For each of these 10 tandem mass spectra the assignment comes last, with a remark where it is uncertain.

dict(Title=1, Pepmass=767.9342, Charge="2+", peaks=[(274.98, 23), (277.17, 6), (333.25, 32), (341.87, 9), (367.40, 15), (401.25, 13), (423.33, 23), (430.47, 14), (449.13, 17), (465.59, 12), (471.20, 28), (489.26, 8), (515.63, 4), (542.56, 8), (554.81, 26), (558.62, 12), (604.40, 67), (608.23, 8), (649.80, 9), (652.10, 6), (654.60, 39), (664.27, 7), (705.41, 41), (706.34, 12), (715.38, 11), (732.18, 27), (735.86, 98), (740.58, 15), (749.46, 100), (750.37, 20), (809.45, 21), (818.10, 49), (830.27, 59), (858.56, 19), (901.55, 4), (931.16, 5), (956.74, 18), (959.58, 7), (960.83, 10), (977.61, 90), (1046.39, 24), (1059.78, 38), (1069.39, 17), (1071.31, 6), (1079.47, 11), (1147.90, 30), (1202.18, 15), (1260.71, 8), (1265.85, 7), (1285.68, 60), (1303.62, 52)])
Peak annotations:
333.25  y3
489.26  y5
604.40  y6
830.27  y8
977.61  y9
1147.90  y11
1260.71  y12
274.98  b2
705.41  b6
1046.39  b9
1303.62  b12
471.20  y5-H2O
959.58  y9-H2O
1285.68  b12-H2O
706.34  b6 iso1
Assignment: (+26.02)-TFIGIFLIDGVTGR
Match confidence: 0.90
Other contenders: nothing close
Modified residues: an acetaldehyde adduct on the N-terminus
Precursor mass error: -1.1 ppm
Cleavages seen: 8 of 13
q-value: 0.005
Organism: Homo sapiens
Precursor neutral mass: 1533.854 Da
Order not fixed by the main ion series: T1-F2, G4-I5, G10-V11, G13-R14

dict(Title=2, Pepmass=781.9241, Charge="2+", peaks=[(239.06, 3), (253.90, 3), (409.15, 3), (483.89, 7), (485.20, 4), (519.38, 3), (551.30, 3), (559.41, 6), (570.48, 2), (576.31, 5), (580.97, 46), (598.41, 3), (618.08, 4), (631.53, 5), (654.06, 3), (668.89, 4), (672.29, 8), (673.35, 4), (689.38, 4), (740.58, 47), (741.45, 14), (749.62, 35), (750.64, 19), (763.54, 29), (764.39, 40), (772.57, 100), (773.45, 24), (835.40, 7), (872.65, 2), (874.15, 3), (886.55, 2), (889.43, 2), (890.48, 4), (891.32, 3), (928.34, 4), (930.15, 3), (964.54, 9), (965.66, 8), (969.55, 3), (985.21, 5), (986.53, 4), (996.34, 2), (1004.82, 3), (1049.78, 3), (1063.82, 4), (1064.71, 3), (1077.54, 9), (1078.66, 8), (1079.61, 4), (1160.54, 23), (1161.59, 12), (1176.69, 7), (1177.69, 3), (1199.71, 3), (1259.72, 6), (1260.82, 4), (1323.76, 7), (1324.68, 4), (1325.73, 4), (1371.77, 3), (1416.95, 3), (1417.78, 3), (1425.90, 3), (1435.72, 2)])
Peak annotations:
559.41  y5
672.29  y6
835.40  y7
964.54  y8
1077.54  y9
1176.69  y10
1323.76  y11
239.06  b2
485.20  b4
598.41  b5
890.48  b7
1161.59  b10
772.57  parent-H2O^2
673.35  y6 iso1
1078.66  y9 iso1
1177.69  y10 iso1
1324.68  y11 iso1
Assignment: HTM(+15.99)VIEYIGTIIR as its M+1 isotope
Match confidence: 0.99
Other contenders: nothing close
Modified residues: oxidation on M3
Cleavages seen: 8 of 12
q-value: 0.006
Precursor neutral mass: 1561.834 Da (M+1 peak)
Order not fixed by the main ion series: H1-T2, G9-T10, I11-R13

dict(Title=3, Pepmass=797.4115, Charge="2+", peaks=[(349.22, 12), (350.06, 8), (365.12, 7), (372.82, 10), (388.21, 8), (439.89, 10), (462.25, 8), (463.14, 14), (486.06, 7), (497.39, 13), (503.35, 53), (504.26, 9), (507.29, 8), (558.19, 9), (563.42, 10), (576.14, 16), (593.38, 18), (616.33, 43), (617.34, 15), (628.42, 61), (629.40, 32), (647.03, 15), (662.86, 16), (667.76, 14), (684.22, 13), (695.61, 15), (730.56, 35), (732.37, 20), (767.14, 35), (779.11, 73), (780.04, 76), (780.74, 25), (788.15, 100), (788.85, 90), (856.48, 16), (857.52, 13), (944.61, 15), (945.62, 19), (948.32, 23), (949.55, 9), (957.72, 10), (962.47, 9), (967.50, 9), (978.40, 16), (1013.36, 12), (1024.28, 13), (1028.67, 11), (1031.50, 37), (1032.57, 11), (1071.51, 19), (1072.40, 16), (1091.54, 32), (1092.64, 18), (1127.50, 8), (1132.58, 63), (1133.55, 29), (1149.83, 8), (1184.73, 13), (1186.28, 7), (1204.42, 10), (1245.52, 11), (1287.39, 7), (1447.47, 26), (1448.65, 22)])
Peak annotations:
388.21  y3
503.35  y4
616.33  y5
944.61  y8
1031.50  y9
1132.58  y10
349.22  b3
462.25  b4
978.40  b9
1091.54  b10
788.15  parent-H2O^2
504.26  y4 iso1
617.34  y5 iso1
1032.57  y9 iso1
1092.64  b10 iso1
1133.55  y10 iso1
Assignment: M(+31.99)ANITSSQILDQLK
Match confidence: 0.85
Other contenders: nothing close
Modified residues: dioxidation on M1
Precursor mass error: +0.3 ppm
Cleavages seen: 7 of 13
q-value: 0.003
Organism: Homo sapiens
Precursor neutral mass: 1592.808 Da
Order not fixed by the main ion series: M1-N3, S7-I9, Q12-K14

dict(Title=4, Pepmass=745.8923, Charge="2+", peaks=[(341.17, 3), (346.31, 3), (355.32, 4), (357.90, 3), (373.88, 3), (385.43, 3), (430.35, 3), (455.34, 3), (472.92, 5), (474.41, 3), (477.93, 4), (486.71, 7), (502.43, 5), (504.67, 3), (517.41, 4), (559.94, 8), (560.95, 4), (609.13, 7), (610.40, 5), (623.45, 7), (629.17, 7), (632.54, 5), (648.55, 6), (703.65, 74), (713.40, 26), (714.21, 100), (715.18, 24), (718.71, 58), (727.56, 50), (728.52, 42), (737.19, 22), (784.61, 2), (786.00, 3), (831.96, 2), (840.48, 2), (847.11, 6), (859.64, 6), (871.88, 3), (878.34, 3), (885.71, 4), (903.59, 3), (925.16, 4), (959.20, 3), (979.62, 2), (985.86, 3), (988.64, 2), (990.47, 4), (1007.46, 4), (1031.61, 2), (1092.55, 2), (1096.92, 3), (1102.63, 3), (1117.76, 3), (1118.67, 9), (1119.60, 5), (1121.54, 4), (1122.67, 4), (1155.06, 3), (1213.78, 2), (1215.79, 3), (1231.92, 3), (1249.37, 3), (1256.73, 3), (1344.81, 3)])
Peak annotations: -
Assignment: unknown
Precursor neutral mass: 1489.770 Da

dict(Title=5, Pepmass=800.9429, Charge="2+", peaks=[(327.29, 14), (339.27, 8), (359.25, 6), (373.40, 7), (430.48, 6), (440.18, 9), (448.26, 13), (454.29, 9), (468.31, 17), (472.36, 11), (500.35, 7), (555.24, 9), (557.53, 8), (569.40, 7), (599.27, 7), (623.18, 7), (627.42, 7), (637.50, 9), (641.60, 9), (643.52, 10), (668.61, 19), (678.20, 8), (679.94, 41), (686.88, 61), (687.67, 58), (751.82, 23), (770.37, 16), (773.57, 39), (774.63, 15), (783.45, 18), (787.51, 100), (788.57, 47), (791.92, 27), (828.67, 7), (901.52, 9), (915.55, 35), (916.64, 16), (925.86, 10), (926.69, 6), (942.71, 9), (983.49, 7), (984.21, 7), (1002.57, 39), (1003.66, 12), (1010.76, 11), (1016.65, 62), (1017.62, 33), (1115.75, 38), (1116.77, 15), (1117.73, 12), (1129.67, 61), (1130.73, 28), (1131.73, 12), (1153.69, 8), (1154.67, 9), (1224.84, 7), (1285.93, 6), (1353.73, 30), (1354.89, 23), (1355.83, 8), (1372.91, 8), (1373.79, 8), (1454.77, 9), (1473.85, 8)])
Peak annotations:
448.26  y4
787.51  y7
915.55  y8
1016.65  y9
1129.67  y10
1285.93  y12
643.52  y12^2
1372.91  y13
686.88  y13^2
373.40  b4
472.36  b5
1010.76  b10
1153.69  b11
1224.84  b12
1353.73  b13
1454.77  b14
359.25  y3-H2O
770.37  y7-NH3
454.29  b5-H2O
791.92  parent-H2O^2
788.57  y7 iso1
916.64  y8 iso1
1017.62  y9 iso1
1130.73  y10 iso1
1354.89  b13 iso1
1373.79  y13 iso1
Assignment: VESGVLTKPVE(+14.02)AETK
Match confidence: 0.90
Other contenders: nothing close
Modified residues: methylation on E11
Precursor mass error: -0.4 ppm
Cleavages seen: 12 of 14
Precursor neutral mass: 1599.871 Da
Order not fixed by the main ion series: V1-E2, P9-V10

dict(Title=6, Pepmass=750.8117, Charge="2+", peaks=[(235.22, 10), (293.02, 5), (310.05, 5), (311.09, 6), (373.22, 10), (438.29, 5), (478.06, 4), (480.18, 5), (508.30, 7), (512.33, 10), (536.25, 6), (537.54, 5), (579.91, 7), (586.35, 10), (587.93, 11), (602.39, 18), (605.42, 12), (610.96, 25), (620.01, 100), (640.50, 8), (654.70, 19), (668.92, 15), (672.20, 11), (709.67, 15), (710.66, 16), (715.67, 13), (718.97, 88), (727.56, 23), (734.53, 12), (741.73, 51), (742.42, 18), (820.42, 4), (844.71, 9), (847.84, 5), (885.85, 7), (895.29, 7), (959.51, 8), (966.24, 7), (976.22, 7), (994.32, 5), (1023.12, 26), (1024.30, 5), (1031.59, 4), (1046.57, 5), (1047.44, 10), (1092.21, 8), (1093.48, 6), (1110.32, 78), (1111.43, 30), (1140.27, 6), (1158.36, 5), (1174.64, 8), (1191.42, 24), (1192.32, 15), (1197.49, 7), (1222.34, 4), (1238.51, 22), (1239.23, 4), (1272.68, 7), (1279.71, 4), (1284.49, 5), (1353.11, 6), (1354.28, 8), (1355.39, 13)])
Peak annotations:
310.05  y2
438.29  y3
672.20  y5
966.24  y7
1023.12  y8
512.33  y8^2
1110.32  y9
1238.51  y10
620.01  y10^2
478.06  b4
976.22  b8
1191.42  b10
1354.28  b11
293.02  y2-NH3
508.30  y4-NH3
1092.21  y9-H2O
373.22  b3-H2O
235.22  a2
741.73  parent-H2O^2
1024.30  y8 iso1
1111.43  y9 iso1
1192.32  b10 iso1
Assignment: YVQSGM(+31.99)MM(+15.99)SQYK
Match confidence: 0.55
Other contenders: YVQSGMM(+31.99)M(+15.99)SQYK [0.20]; YVQSGM(+31.99)M(+15.99)MSQYK [0.15]
Organism: Homo sapiens
Precursor neutral mass: 1499.609 Da

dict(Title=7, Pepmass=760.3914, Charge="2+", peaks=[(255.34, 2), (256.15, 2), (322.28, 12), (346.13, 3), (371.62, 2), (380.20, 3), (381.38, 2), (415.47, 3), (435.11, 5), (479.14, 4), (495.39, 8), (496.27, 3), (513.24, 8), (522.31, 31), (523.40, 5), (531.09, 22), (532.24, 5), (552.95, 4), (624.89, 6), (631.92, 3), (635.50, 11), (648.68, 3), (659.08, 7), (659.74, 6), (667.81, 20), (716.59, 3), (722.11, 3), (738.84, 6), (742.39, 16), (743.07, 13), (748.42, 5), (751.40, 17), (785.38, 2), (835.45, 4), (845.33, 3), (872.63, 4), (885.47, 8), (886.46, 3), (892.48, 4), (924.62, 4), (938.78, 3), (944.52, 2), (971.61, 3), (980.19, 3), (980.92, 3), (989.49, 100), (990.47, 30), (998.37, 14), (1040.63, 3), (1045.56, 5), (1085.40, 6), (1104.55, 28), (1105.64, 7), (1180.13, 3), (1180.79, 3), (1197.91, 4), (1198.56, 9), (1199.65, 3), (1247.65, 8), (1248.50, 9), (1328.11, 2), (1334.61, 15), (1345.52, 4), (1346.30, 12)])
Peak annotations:
322.28  y2
435.11  y3
522.31  y4
635.50  y5
748.42  y6
835.45  y7
892.48  y8
989.49  y9
495.39  y9^2
1104.55  y10
552.95  y10^2
1247.65  y11
1334.61  y12
667.81  y12^2
531.09  b5
885.47  b9
998.37  b10
1085.40  b11
1198.56  b12
1345.52  b13
971.61  y9-H2O
256.15  b3-NH3
513.24  b5-H2O
751.40  parent-H2O^2
523.40  y4 iso1
532.24  b5 iso1
886.46  b9 iso1
990.47  y9 iso1
1105.64  y10 iso1
1199.65  b12 iso1
Assignment: GQSE(+14.02)DPGSLLSLFR
Match confidence: 0.90
Other contenders: nothing close
Modified residues: methylation on E4
Precursor mass error: +0.3 ppm
Cleavages seen: 12 of 13
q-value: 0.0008
Organism: Homo sapiens
Precursor neutral mass: 1518.768 Da
Order not fixed by the main ion series: G1-Q2

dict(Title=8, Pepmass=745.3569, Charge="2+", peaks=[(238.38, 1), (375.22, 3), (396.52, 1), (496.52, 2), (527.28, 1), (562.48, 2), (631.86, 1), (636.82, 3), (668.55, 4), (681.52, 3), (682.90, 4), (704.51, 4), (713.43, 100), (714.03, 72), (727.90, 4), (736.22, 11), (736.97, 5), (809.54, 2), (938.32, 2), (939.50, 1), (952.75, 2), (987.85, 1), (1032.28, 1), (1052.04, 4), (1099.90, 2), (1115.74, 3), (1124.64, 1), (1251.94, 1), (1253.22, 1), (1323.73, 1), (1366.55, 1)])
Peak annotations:
375.22  y3
809.54  y7
668.55  y11^2
681.52  b5
1115.74  b9
736.22  parent-H2O^2
Assignment: (+26.02)-QRQLEM(+15.99)SAEAER
Match confidence: 0.35
Other contenders: nothing close
Precursor neutral mass: 1488.699 Da

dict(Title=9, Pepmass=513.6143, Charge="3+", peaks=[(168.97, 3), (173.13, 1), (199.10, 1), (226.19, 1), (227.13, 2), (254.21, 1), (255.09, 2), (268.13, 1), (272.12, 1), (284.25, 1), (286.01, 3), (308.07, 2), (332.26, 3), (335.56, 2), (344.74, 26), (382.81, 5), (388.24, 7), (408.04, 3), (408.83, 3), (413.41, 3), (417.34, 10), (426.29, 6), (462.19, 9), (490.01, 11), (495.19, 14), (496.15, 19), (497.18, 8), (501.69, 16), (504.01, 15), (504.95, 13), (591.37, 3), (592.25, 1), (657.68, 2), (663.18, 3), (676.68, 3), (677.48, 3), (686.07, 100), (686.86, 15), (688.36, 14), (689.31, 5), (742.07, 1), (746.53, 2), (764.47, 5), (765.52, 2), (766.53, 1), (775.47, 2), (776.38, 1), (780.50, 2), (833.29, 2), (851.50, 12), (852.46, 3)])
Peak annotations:
462.19  y4
591.37  y5
688.36  y6
344.74  y6^2
775.47  y7
388.24  y7^2
495.19  y9^2
686.07  y13^2
168.97  b2
227.13  b5^2
332.26  b7^2
764.47  b8
382.81  b8^2
851.50  b9
426.29  b9^2
417.34  b9-H2O^2
592.25  y5 iso1
689.31  y6 iso1
765.52  b8 iso1
776.38  y7 iso1
852.46  b9 iso1
Assignment: (+26.02)-AAGARPLTSPESLSR
Match confidence: 0.80
Other contenders: nothing close
Precursor neutral mass: 1537.821 Da

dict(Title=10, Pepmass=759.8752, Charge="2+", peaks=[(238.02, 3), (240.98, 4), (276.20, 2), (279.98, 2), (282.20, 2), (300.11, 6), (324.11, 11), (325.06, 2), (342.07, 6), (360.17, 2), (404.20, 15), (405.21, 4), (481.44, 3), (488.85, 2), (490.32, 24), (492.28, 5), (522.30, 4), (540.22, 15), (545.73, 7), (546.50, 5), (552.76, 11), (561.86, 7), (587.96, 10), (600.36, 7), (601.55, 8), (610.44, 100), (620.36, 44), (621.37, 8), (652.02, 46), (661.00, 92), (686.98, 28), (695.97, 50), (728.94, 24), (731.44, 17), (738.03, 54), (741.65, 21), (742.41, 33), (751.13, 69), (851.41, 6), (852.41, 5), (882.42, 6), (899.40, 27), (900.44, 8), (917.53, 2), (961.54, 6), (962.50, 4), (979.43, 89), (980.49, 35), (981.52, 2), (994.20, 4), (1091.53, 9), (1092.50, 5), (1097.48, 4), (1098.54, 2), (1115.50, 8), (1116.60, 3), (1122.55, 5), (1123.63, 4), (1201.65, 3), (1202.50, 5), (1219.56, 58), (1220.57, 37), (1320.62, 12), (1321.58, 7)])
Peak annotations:
404.20  y3
620.36  y5
882.42  y7
979.43  y8
490.32  y8^2
1122.55  y9
561.86  y9^2
1219.56  y10
610.44  y10^2
1320.62  y11
661.00  y11^2
300.11  b3
540.22  b5
899.40  b8
1115.50  b10
686.98  b12^2
961.54  y8-H2O
552.76  y9-H2O^2
1201.65  y10-H2O
1202.50  y10-NH3
601.55  y10-H2O^2
282.20  b3-H2O
522.30  b5-H2O
1097.48  b10-H2O
751.13  parent-H2O^2
405.21  y3 iso1
621.37  y5 iso1
900.44  b8 iso1
980.49  y8 iso1
1098.54  b10-H2O iso1
1116.60  b10 iso1
1123.63  y9 iso1
1220.57  y10 iso1
1321.58  y11 iso1
Assignment: TPTPE(+14.02)PFDSETRK
Match confidence: 0.90
Other contenders: nothing close
Modified residues: methylation on E5
Precursor mass error: -0.2 ppm
Cleavages seen: 8 of 12
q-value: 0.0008
Organism: Homo sapiens
Precursor neutral mass: 1517.736 Da
Order not fixed by the main ion series: T1-P2, F7-D8, S9-E10, T11-R12

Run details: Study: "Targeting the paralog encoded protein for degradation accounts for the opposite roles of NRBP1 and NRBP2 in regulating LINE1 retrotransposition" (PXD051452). Source organism: Homo sapiens. The proteins were cleaved with trypsin. Fragments were measured at unit resolution, so match them within 0.5 m/z.